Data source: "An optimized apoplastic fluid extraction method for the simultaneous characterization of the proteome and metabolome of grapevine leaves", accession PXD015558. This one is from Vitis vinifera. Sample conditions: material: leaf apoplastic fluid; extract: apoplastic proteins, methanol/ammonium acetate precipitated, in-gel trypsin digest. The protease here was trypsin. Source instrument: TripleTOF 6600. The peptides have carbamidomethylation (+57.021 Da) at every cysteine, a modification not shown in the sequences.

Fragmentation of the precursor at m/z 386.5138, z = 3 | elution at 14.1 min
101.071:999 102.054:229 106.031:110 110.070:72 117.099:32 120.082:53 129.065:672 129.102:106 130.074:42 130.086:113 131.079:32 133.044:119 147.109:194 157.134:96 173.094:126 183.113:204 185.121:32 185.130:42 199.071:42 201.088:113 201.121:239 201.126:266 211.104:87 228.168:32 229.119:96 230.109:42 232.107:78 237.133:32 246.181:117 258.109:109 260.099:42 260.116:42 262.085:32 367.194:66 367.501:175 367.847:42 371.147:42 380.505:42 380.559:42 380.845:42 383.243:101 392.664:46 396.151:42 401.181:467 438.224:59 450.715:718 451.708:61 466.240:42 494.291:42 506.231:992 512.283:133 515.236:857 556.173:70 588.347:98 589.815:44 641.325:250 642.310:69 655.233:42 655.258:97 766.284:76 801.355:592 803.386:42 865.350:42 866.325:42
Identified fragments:
| m/z | ion |
|---|---|
| 101.071 | a2 |
| 102.054 | immonium E |
| 110.070 | immonium H |
| 129.065 | b2 |
| 129.102 | y1-H2O |
| 130.086 | y1-NH3 |
| 133.044 | immonium C(cam) |
| 147.109 | y1 |
| 173.094 | internal AE-CO |
| 201.088 | internal AE |
| 201.121 | internal EV-CO |
| 211.104 | internal EV-H2O |
| 228.168 | y2-H2O |
| 229.119 | internal EV |
| 230.109 | a3 |
| 237.133 | internal HV |
| 246.181 | y2 |
| 258.109 | b3 |
| 367.501 | y9 3+ |
| 380.505 | precursor-H2O 3+ |
| 380.845 | precursor-H2O 3+ M+1 |
| 383.243 | y3 |
| 392.664 | y6-NH3 2+ |
| 396.151 | internal EEH |
| 401.181 | y6 2+ |
| 450.715 | y7 2+ |
| 512.283 | y4 |
| 515.236 | y8 2+ |
| 556.173 | internal CEEH |
| 641.325 | y5 |
| 801.355 | y6 |
Best match: GAEVCEEHVK
Reliability: 0.99
Modified residues: only the fixed ones
Formula: C47H76N14O18S
Calculated mass: 1156.5183 Da
Intensity explained: 70%
Cleavages seen: 9 of 9
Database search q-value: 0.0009
Precursor neutral mass: 1156.520 Da
Order not fixed by the main ion series: none